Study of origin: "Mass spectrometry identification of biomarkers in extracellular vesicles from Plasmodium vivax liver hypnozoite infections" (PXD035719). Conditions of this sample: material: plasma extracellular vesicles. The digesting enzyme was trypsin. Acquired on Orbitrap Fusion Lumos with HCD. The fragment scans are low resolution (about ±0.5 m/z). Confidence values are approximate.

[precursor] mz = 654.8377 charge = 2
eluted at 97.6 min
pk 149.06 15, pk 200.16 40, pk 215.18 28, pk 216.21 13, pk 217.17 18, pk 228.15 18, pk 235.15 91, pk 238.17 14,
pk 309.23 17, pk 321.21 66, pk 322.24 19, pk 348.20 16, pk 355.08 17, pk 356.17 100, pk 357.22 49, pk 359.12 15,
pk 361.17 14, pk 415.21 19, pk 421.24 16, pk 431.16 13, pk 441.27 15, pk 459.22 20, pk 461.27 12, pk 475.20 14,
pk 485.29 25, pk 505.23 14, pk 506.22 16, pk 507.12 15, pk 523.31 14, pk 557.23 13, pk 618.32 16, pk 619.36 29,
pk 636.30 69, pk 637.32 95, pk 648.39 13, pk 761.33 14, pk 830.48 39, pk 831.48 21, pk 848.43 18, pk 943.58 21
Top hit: NIQEYLSILTD, confident
Modified residues: none
Formula: C58H93N13O21
Theoretical neutral mass: 1307.6609 Da
Precursor error: -0.0 ppm
Intensity explained: 41%
Measured neutral mass: 1307.661 Da
Peptide ends: one end was not made by the enzyme
Peak assignments:
pk 149.06 15 = unknown, pk 200.16 40 = a2, pk 215.18 28 = unknown, pk 216.21 13 = unknown, pk 217.17 18 = y2-H2O, pk 228.15 18 = b2, pk 235.15 91 = y2, pk 238.17 14 = unknown,
pk 309.23 17 = unknown, pk 321.21 66 = unknown, pk 322.24 19 = unknown, pk 348.20 16 = y3, pk 355.08 17 = unknown, pk 356.17 100 = b3, pk 357.22 49 = unknown, pk 359.12 15 = unknown,
pk 361.17 14 = unknown, pk 415.21 19 = unknown, pk 421.24 16 = unknown, pk 431.16 13 = unknown, pk 441.27 15 = unknown, pk 459.22 20 = unknown, pk 461.27 12 = y4, pk 475.20 14 = unknown,
pk 485.29 25 = b4, pk 505.23 14 = unknown, pk 506.22 16 = unknown, pk 507.12 15 = unknown, pk 523.31 14 = unknown, pk 557.23 13 = unknown, pk 618.32 16 = unknown, pk 619.36 29 = unknown,
pk 636.30 69 = unknown, pk 637.32 95 = unknown, pk 648.39 13 = b5, pk 761.33 14 = b6, pk 830.48 39 = b7-H2O, pk 831.48 21 = b7-H2O+i, pk 848.43 18 = b7, pk 943.58 21 = b8-H2O